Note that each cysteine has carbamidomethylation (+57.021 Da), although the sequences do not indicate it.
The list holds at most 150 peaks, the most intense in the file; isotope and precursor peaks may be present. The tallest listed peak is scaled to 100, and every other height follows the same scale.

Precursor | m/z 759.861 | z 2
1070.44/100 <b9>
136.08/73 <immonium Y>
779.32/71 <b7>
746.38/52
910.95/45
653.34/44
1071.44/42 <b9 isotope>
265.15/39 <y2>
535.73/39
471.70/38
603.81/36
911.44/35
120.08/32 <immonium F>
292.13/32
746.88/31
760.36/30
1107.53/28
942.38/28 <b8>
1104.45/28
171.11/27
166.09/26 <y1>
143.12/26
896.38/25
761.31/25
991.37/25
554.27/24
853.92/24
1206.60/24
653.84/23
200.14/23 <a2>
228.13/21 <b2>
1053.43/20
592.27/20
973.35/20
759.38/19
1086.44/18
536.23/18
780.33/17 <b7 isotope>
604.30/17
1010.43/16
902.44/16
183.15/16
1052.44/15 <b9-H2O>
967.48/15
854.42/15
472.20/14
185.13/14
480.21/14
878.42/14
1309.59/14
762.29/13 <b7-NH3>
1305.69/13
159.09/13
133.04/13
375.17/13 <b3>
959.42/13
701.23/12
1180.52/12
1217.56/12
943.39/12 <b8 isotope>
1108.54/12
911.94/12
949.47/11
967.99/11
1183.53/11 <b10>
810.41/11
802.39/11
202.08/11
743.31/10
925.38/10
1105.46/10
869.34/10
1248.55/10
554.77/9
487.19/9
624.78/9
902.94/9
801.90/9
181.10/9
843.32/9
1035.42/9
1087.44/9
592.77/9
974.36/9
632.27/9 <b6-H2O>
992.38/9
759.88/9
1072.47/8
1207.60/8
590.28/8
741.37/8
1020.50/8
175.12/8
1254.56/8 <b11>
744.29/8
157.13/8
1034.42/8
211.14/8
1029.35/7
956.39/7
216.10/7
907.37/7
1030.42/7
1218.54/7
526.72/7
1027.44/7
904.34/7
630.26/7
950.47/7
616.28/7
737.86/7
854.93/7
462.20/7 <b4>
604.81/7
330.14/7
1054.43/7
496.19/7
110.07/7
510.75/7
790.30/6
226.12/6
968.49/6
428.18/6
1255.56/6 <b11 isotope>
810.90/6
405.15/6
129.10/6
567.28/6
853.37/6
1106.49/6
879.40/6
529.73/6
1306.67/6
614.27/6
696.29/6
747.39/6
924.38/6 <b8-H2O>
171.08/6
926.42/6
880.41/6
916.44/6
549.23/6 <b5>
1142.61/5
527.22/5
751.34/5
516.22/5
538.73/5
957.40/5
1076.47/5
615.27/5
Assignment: NLM(ox)SSTEYQIAVF, near certain, 99%
PTMs: oxidation on M3; Chemical formula: C67H103N15O23S; Theoretical neutral mass: 1517.7072 Da; Explained intensity: 26%; Bond coverage: 10 of 12; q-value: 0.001; Termini: one end was not made by the enzyme; Order not fixed by the main ion series: N1-L2, T6-E7

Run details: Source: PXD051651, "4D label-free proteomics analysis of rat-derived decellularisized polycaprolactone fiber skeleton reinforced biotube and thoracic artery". Material from Rattus norvegicus was analysed. Conditions of this sample: material: decellularized polycaprolactone fiber reinforced biotube. enzyme=trypsin. The measurements used Orbitrap Fusion as the mass spectrometer and HCD for fragmentation.